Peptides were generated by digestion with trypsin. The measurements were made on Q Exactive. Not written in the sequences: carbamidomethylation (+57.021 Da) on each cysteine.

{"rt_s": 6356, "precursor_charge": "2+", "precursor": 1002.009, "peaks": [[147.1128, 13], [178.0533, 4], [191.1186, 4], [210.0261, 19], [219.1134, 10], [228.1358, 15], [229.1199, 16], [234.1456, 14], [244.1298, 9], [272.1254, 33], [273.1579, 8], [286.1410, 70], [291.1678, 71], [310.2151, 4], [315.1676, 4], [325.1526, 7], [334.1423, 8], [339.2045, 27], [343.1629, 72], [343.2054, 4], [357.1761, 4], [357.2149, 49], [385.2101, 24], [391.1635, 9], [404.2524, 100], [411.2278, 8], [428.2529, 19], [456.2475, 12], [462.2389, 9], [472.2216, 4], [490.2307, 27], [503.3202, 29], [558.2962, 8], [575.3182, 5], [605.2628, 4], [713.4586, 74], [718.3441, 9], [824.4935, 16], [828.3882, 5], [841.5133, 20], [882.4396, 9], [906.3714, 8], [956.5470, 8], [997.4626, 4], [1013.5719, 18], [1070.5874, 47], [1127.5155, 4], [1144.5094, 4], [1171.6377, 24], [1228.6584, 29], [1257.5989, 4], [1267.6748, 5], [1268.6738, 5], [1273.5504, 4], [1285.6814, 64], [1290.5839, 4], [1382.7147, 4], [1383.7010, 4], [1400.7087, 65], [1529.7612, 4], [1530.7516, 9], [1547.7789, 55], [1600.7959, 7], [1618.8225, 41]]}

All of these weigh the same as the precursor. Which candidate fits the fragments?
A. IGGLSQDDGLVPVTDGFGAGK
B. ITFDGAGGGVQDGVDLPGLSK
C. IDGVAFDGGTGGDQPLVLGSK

C
Compare the matched b and y ions: 3 for A, 3 for B and 21 for C.

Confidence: very high
Marked peaks: {"y1": 147.1128, "y2": 234.1456, "y3": 291.1678, "y4": 404.2524, "y5": 503.3202, "y7": 713.4586, "y8": 841.5133, "y9": 956.5470, "y10": 1013.5719, "y11": 1070.5874, "y12": 1171.6377, "y13": 1228.6584, "y14": 1285.6814, "y15": 1400.7087, "y16": 1547.7789, "y17": 1618.8225, "b2": 229.1199, "b3": 286.1410, "b4": 385.2101, "b5": 456.2475, "b7": 718.3441, "y3-18": 273.1579, "y8-17": 824.4935, "y14-18": 1267.6748, "y16-18": 1529.7612, "y16-17": 1530.7516, "y17-18": 1600.7959, "b14-17": 1273.5504, "a4": 357.2149, "a5": 428.2529, "int AF-28": 191.1186, "int AF": 219.1134, "int GVA": 228.1358, "int DGV": 272.1254, "int PLV": 310.2151, "int AFD": 334.1423, "int QPL": 339.2045, "int DGVA": 343.1629, "int AFDG": 391.1635, "y14-18 isotope": 1268.6738}